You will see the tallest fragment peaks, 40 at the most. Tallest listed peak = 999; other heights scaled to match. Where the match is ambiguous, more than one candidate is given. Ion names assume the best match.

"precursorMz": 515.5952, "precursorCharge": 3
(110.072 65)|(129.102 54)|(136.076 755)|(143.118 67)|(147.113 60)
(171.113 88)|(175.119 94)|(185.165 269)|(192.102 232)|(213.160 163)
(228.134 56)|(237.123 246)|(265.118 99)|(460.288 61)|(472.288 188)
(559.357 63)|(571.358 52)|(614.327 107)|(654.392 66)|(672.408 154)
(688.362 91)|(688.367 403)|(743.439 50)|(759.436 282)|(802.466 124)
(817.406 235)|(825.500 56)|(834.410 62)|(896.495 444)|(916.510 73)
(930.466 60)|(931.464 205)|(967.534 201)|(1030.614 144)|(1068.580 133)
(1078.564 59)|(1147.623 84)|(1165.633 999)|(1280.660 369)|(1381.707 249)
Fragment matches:
y(1): 175.119
y(4): 460.288
y(5): 559.357
y(7): 759.436
y(8): 896.495
y(9): 967.534
y(10): 1068.580
y(11): 1165.633
y(12): 1280.660
y(13): 1381.707
b(2): 265.118
y(11)-H2O: 1147.623
a(2): 237.123
imm H: 110.072
imm Y: 136.076
Candidate: YTDPTAHAEVTAIR (confident)
Mods: none | Molecular formula: C67H105N19O23 | Calculated mass: 1543.7631 Da | Intensity explained: 57% | Bond coverage: 10 of 13 | Protein's organism: Arabidopsis thaliana | Order not fixed by the main ion series: A8-E9, T11-I13

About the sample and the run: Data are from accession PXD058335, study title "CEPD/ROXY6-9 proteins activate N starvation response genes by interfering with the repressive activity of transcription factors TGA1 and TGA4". The material is from Arabidopsis thaliana. Recorded for this sample: strain: Col-0; material: root; treatment: biotin 150 µM, 1 h; extract: streptavidin pull-down of biotinylated proteins. The proteins had been digested by trypsin. The data come from Q Exactive HF. Multiply charged fragments may be listed at their singly charged m/z, since the data were charge-deconvoluted.